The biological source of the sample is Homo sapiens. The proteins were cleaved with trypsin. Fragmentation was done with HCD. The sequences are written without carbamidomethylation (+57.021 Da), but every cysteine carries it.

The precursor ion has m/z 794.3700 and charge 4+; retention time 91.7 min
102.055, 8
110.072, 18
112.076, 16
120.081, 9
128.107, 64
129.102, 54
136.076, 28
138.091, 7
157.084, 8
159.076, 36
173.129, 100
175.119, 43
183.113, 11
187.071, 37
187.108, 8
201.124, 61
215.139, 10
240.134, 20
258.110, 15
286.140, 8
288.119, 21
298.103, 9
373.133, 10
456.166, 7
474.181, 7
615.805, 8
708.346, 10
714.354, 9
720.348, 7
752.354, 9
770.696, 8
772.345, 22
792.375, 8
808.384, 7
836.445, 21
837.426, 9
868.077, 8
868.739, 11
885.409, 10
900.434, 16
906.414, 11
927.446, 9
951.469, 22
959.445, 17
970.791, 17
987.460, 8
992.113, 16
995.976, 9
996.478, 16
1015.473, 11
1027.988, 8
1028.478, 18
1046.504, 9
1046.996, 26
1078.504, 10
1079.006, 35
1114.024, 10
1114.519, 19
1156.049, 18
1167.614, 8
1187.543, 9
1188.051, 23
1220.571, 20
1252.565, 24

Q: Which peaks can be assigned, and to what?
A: 175.119 y1 +R; 772.345 y6; 900.434 y7 +K; 1015.473 y8 +D; 615.805 y10^2+ +SK; 752.354 y13^2+ +AAM; 837.426 y15^2+ +AV; 959.445 y17^2+ +ED; 1027.988 y18^2+ +H; 1078.504 y19^2+ +T; 1114.024 y20^2+ +A; 1187.543 y21^2+ +F; 868.077 y23^3+ +VE; 906.414 y24^3+ +D; 992.113 y27^3+ +GEA; 201.124 b2 +VT; 836.445 y7-CH4SO; 951.469 y8-CH4SO; 927.446 y17-CH4SO^2+; 995.976 y18-CH4SO^2+; 1046.504 y19-CH4SO^2+; 183.113 b2-H2O; 240.134 b3-H2O; 173.129 a2; 258.110 GEA internal; 286.140 ADV internal; 288.119 TGE internal; 373.133 GEAD internal; 102.055 immonium E; 110.072 immonium H; 120.081 immonium F; 996.478 y18-CH4SO^2+ iso1; 1114.519 y20^2+ iso1; 1188.051 y21^2+ iso1

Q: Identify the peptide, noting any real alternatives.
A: VTGEADVEFATHEDAVAAMSKDKANM[Oxidation]QHR (prob. 99%)

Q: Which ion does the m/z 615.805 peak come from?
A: m/z 615.805 is labelled y10^2+, which refers to the last 10 residues (SKDKANMQHR), charge 2+.